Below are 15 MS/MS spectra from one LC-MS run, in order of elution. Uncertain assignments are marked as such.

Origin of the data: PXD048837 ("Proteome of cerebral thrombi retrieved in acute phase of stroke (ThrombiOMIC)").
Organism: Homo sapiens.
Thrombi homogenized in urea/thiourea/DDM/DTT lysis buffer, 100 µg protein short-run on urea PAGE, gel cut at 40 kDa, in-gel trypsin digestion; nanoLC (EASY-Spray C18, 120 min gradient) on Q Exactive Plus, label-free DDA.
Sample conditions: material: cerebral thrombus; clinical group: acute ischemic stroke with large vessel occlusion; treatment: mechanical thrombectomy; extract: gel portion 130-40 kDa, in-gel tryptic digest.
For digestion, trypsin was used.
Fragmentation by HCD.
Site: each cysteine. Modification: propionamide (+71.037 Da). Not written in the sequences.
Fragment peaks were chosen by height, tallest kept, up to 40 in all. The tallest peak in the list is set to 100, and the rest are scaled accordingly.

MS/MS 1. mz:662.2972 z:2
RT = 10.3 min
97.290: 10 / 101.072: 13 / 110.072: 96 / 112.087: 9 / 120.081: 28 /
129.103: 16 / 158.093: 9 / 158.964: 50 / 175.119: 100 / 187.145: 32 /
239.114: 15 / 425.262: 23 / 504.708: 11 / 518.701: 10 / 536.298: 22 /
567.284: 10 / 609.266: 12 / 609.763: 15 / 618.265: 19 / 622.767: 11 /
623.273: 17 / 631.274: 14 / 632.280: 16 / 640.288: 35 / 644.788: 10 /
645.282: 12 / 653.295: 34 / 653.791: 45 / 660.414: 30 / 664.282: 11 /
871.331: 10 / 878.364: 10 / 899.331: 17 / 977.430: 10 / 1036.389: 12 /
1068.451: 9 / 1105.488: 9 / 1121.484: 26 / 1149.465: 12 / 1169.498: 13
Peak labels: y1+ +R = 175.119; y3+ +HI = 425.262; b2+ +HT = 239.114; b7+ = 899.331; b8+ +H = 1036.389; b8++ = 518.701; b9+ +I = 1149.465; y1-NH3+ = 158.093; y8-NH3+ = 1068.451; y9-NH3+ = 1169.498; a9+ = 1121.484; precursor-H2O++ = 653.295; precursor-NH3++ = 653.791; imm H = 110.072; imm R-NH3 = 112.087
Putative peptide: HTNYTMEHIR and a sodium ion in place of a proton (+21.982 Da), position not fixed by the fragments
Conf.: tentative

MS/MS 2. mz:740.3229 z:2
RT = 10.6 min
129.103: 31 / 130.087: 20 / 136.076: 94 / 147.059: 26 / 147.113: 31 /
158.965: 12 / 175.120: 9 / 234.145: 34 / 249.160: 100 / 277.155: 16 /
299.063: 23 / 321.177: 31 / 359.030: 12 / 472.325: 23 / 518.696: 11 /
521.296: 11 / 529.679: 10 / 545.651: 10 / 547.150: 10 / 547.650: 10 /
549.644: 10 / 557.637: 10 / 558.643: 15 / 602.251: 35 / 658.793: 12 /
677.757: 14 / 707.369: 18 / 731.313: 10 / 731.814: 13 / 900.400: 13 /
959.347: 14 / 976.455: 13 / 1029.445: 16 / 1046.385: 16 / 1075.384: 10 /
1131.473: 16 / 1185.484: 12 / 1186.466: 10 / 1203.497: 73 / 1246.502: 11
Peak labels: y1+ +K = 147.113; y2+ +S = 234.145; y3+ +S = 321.177; y5+ +SI = 521.296; y8+ +NQD[+21.9819] = 900.400; y9+ +E = 1029.445; y10+ +C = 1203.497; y10++ = 602.251; y11++ +I = 658.793; b2+ +YI = 277.155; b7+ = 959.347; b8+ +S = 1046.385; b10+ +IS = 1246.502; y1-H2O+ = 129.103; y1-NH3+ = 130.087; y10-H2O+ = 1185.484; y10-NH3+ = 1186.466; a2+ = 249.160; precursor-H2O++ = 731.313; precursor-NH3++ = 731.814; imm Y = 136.076
Putative peptide: YICENQDSISSK with a sodium ion in place of a proton (+21.982 Da) (unlocalised)
Conf.: fairly confident
Species: Homo sapiens

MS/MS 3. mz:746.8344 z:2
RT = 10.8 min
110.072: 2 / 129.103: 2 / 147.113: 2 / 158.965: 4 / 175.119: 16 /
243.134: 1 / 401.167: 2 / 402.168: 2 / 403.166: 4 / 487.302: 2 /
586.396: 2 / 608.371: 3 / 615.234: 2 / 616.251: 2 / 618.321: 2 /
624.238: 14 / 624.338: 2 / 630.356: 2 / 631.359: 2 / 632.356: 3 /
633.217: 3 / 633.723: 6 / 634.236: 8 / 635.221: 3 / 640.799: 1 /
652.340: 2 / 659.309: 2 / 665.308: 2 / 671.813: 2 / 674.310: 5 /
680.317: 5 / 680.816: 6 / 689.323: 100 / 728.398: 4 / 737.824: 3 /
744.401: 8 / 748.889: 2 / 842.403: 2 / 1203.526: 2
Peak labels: no assignments
Putative peptide: no reliable match

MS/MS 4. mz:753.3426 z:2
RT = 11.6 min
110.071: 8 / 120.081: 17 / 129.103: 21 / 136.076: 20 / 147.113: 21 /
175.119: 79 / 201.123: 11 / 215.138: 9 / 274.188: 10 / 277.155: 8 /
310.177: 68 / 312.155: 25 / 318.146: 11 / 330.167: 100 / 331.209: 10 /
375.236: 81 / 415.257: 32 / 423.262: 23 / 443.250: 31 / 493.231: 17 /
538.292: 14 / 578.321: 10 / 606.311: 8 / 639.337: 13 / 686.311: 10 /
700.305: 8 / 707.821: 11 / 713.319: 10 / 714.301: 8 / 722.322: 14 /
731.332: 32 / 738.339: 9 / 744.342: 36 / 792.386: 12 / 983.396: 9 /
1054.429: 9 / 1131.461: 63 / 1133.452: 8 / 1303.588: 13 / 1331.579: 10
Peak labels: no assignments
Putative peptide: unidentified

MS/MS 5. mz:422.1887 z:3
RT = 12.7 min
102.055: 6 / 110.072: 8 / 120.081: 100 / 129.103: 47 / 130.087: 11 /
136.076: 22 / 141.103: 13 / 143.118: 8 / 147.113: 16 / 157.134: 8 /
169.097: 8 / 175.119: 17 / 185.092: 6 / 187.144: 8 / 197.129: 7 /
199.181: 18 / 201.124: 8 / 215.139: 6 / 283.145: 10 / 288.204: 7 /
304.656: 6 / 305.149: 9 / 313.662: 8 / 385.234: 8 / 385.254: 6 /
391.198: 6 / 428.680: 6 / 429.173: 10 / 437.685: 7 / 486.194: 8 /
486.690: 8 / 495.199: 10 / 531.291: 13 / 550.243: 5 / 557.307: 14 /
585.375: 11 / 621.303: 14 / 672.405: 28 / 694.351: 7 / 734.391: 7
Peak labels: y1+ +K = 147.113; y7++ = 437.685; y8++ +D = 495.199; b3+ +FKD = 391.198; b7++ = 429.173; b8++ +N = 486.194; y1-H2O+ = 129.103; y1-NH3+ = 130.087; y7-H2O++ = 428.680; y8-NH3++ = 486.690; y9-H2O++ = 550.243; imm E = 102.055; imm F = 120.081
Putative peptide: FKDLGEENFK, carrying a calcium ion in place of two protons (+37.947 Da) at an undetermined site
Conf.: fairly confident
Species: Homo sapiens

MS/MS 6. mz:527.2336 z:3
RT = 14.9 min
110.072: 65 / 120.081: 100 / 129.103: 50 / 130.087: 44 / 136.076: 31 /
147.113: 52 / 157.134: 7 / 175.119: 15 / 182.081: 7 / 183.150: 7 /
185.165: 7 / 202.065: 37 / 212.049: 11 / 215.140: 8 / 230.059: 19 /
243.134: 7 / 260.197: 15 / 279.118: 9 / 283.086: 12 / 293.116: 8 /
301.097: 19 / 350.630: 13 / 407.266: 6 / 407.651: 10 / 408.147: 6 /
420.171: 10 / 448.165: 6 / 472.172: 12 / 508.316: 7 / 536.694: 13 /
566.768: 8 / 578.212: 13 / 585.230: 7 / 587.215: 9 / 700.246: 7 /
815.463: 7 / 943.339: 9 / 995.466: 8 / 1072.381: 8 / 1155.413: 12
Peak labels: no assignments
Putative peptide: unidentified

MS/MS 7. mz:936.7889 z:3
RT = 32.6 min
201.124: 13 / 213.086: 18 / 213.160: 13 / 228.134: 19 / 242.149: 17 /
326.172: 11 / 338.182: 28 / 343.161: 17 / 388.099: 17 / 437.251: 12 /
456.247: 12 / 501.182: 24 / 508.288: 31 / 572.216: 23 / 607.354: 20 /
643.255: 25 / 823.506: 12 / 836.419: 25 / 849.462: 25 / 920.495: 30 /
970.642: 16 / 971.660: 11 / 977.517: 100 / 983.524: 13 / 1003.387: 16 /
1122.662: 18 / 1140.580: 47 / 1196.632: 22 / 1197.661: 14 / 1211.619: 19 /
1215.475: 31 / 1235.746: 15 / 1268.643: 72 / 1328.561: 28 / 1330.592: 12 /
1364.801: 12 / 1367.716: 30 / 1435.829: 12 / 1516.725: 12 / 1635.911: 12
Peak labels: y2+ +YR = 338.182; y3+ +V = 437.251; y4+ +A = 508.288; y5+ +V = 607.354; y7+ +NQ = 849.462; y8+ +A = 920.495; y9+ +G = 977.517; y10+ +Y = 1140.580; y11+ +A = 1211.619; y12+ +G = 1268.643; y13+ +V = 1367.716; b3+ +GAV = 228.134; b4+ +D = 343.161; b5+ +I = 456.247; b10+ = 1003.387; b12+ +PD = 1215.475; b13+ +L = 1328.561; internal-PD = 213.086; internal-IV = 213.160; internal-PDL = 326.172
Putative peptide: GAVDIDDN[-17.0265]GYPDLIVGAYGANQVAVYR
Conf.: leaning

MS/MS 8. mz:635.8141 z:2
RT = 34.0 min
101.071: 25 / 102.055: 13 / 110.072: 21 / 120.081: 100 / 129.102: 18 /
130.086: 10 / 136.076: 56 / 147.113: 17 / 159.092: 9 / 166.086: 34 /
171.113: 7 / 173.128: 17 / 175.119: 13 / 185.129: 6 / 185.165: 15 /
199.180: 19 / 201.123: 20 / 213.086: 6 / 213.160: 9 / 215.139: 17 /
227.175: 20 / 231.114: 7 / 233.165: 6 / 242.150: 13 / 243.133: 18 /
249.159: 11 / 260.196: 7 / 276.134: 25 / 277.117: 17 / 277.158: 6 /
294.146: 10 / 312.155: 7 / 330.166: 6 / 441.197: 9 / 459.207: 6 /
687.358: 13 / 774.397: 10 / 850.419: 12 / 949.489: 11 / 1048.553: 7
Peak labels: y1+ +F = 166.086; y2+ +Q = 294.146; b2+ +LE = 243.133; b4+ +ES = 459.207; y2-H2O+ = 276.134; y2-NH3+ = 277.117; b4-H2O+ = 441.197; a2+ = 215.139; internal-SL-CO = 173.128; internal-SL = 201.123; internal-LQ = 242.150; internal-ESL-H2O = 312.155; internal-ESL = 330.166; imm Q = 101.071; imm E = 102.055; imm F = 120.081; imm Y = 136.076
Putative peptide: LEESLEYLQF
Conf.: leaning

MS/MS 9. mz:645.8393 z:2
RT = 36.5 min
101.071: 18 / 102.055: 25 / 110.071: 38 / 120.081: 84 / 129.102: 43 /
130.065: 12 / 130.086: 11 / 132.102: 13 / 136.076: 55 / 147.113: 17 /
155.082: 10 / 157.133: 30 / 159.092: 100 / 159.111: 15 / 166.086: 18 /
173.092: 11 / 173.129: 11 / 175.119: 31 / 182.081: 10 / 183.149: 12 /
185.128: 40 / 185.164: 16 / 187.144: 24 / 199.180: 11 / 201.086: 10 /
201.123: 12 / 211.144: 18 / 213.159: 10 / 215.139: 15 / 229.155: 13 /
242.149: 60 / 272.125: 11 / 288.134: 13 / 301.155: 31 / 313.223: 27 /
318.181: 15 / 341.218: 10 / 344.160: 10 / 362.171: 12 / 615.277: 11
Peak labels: y1+ +L = 132.102; y2+ +W = 318.181; b2+ +AL = 185.128; b3+ +G = 242.149; b4+ +V = 341.218; a2+ = 157.133; a4+ = 313.223; internal-PSS = 272.125; internal-PYT-H2O = 344.160; internal-PYT = 362.171; imm Y = 136.076; imm W = 159.092
Putative peptide: ALGVPSSPYTWL
Conf.: leaning

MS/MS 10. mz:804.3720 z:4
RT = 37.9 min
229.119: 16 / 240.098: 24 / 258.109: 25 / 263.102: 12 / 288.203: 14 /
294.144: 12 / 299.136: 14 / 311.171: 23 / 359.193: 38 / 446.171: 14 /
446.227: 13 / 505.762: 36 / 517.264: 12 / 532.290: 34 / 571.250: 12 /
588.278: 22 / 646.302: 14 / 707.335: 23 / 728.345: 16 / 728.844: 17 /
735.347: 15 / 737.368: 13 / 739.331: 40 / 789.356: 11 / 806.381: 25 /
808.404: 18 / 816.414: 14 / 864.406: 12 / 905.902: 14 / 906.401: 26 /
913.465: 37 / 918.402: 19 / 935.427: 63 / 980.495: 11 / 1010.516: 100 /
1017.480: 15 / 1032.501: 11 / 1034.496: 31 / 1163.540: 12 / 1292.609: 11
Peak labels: y3+ +PDK = 359.193; y4+ +S = 446.227; y5+ +A = 517.264; y6+ +E = 646.302; y8+ +GI = 816.414; y9+ +P = 913.465; y10+ +P = 1010.516; y10++ = 505.762; y14++ = 728.345; y17++ +AFD[+21.9819] = 905.902; b3+ +NPV = 311.171; b5+ +NY = 588.278; b6+ +F = 735.347; b7+ +A = 806.381; b8+ +E = 935.427; b9+ +V = 1034.496; b10+ +E = 1163.540; b3-NH3+ = 294.144; b5-NH3+ = 571.250; b7-NH3+ = 789.356; b8-NH3+ = 918.402; internal-EV = 229.119; internal-EQ-H2O = 240.098; internal-EQ = 258.109; internal-PSN = 299.136; internal-PSNM[+15.9949] = 446.171; y14++ 13C = 728.844; y17++ 13C = 906.401
Putative peptide: NPVNYFAEVEQIAFDPSNM[+15.9949]PPGIEASPDK with a sodium ion in place of a proton (+21.982 Da) (unlocalised)
Conf.: fairly confident
Species: Homo sapiens

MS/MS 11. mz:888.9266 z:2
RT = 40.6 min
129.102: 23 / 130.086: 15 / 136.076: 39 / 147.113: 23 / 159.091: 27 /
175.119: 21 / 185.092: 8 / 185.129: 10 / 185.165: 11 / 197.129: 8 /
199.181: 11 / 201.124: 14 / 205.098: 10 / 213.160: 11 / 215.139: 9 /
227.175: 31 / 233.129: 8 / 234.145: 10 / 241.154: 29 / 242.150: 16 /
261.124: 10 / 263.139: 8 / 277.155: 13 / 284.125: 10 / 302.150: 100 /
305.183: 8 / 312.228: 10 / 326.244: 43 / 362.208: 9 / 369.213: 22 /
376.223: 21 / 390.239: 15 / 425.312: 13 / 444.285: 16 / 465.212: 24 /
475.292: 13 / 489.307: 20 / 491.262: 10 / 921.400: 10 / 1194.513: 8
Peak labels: y1+ +K = 147.113; y2+ +S = 234.145; y3+ +A = 305.183; y4+ +W = 491.262; y8+ = 921.400; y10+ +SW = 1194.513; b2+ +[+27.9949]-VL = 241.154; b3+ +Q = 369.213; y1-H2O+ = 129.102; y1-NH3+ = 130.086; a2+ = 213.160; imm W = 159.091
Putative peptide: [+27.9949]-VLQLTSWDEDAWASK
Conf.: fairly confident
Cleavages seen: 8 of 14
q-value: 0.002
Species: Homo sapiens

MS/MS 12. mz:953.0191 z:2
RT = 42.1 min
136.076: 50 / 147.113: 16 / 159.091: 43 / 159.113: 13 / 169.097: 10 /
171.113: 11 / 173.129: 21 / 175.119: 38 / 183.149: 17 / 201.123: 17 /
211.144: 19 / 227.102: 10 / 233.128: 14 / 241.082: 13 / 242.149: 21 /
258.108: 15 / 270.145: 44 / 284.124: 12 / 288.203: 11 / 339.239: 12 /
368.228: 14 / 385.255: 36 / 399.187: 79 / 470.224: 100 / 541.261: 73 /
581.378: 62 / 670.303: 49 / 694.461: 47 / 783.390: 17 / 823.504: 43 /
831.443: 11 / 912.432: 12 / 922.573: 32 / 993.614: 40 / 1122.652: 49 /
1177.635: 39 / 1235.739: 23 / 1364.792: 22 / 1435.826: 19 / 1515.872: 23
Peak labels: y1+ +R = 175.119; y2+ +I = 288.203; y3+ +P = 385.255; y5+ +PV = 581.378; y6+ +L = 694.461; y7+ +E = 823.504; y8+ +V = 922.573; y9+ +A = 993.614; y10+ +E = 1122.652; y11+ +L = 1235.739; y13+ +AE = 1435.826; b2+ +[+27.9949]-LQ = 270.145; b3+ +E = 399.187; b4+ +A = 470.224; b5+ +A = 541.261; b6+ +E = 670.303; b7+ +L = 783.390; b8+ +E = 912.432; y3-NH3+ = 368.228; a2+ = 242.149; internal-AV = 171.113; internal-LP-CO = 183.149; internal-LP = 211.144; internal-QE = 258.108
Putative peptide: [+27.9949]-LQEAAELEAVELPVPIR
Conf.: fairly confident
Cleavages seen: 14 of 16
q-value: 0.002
Species: Homo sapiens

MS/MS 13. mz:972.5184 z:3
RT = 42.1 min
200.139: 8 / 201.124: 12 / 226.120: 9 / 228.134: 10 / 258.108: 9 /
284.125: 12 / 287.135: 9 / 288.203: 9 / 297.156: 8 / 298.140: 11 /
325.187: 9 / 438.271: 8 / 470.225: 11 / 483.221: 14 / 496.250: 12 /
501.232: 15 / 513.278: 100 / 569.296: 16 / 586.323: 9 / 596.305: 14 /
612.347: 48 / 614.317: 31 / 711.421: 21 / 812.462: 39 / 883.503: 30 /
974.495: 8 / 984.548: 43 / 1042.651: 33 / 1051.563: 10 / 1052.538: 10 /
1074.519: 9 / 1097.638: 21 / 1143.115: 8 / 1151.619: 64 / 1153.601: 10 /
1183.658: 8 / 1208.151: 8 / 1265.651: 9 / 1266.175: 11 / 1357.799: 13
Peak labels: y5+ = 513.278; y6+ +V = 612.347; y7+ +V = 711.421; y8+ +T = 812.462; y9+ +A = 883.503; y10+ +T = 984.548; y11+ +L = 1097.638; y22++ = 1151.619; y23++ +I = 1208.151; b6+ = 501.232; b7+ +I = 614.317; b11+ = 1051.563; y5-NH3+ = 496.250; y22-NH3++ = 1143.115; b3-H2O+ = 226.120; b4-H2O+ = 297.156; b6-H2O+ = 483.221; b7-H2O+ = 596.305; a7+ = 586.323; internal-IN-CO = 200.139; internal-IS = 201.124; internal-IN = 228.134; internal-AAD = 258.108; internal-GSAA = 287.135; internal-PIN = 325.187; internal-IPIN = 438.271
Putative peptide: VGSAADIPINISETDLSLLTATVVPPSGR with a sodium ion in place of a proton (+21.982 Da); the site is not settled
Conf.: tentative

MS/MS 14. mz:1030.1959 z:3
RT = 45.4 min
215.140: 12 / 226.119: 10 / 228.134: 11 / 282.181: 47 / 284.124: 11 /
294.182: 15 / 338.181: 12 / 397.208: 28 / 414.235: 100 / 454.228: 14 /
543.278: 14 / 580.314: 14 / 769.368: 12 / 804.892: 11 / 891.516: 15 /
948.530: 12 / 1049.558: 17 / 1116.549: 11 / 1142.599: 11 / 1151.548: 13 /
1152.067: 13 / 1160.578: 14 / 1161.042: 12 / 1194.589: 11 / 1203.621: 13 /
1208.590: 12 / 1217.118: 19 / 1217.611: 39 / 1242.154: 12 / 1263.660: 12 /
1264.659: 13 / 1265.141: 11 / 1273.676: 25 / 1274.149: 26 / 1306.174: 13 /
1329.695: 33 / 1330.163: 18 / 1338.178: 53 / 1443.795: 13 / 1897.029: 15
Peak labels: y4+ = 414.235; y5+ +E = 543.278; b11+ = 1194.589; b21++ = 1160.578; b22++ +L = 1217.118; b23++ +I = 1273.676; b24++ +E = 1338.178; y4-NH3+ = 397.208; b14-H2O++ = 769.368; b15-H2O++ = 804.892; b21-H2O++ = 1151.548; b21-NH3++ = 1152.067; b22-NH3++ = 1208.590; b23-H2O++ = 1264.659; b23-NH3++ = 1265.141; internal-LT = 215.140; internal-VQ = 228.134; internal-PLA = 282.181; b22++ 13C = 1217.611
Putative peptide: EGISQEALHTQM[+15.9949]LTAVQEISHLIEPLAN
Conf.: tentative

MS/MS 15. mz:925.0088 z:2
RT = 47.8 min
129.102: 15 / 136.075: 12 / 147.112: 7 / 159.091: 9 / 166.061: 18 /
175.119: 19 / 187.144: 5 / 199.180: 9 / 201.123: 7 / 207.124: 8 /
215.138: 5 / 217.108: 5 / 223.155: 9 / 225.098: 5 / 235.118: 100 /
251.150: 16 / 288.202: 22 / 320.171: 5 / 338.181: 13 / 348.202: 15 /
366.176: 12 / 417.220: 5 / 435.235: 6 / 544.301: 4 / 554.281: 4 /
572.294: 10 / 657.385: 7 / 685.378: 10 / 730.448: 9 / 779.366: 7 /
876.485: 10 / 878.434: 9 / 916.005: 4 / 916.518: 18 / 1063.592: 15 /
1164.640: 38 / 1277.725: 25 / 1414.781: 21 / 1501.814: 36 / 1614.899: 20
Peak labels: y1+ +R = 175.119; y2+ +L = 288.202; y6+ = 730.448; y7+ +W = 916.518; y8+ +F = 1063.592; y9+ +T = 1164.640; y10+ +L = 1277.725; y11+ +H = 1414.781; y12+ +S = 1501.814; y13+ +L = 1614.899; y14++ +H = 876.485; b2+ +PH = 235.118; b3+ +L = 348.202; b4+ +S = 435.235; b5+ +H = 572.294; b6+ +L = 685.378; b2-H2O+ = 217.108; b4-H2O+ = 417.220; b5-H2O+ = 554.281; a2+ = 207.124; a5+ = 544.301; a6+ = 657.385; precursor-H2O++ = 916.005; internal-LT-CO = 187.144; internal-LS = 201.123; internal-LT = 215.138; internal-HL-CO = 223.155; internal-SH = 225.098; internal-HL = 251.150; internal-HLS-H2O = 320.171; internal-HLS = 338.181; imm W = 159.091
Putative peptide: PHLSHLTFWSLLELR
Conf.: confident
Cleavages seen: 11 of 14
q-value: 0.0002
Species: Homo sapiens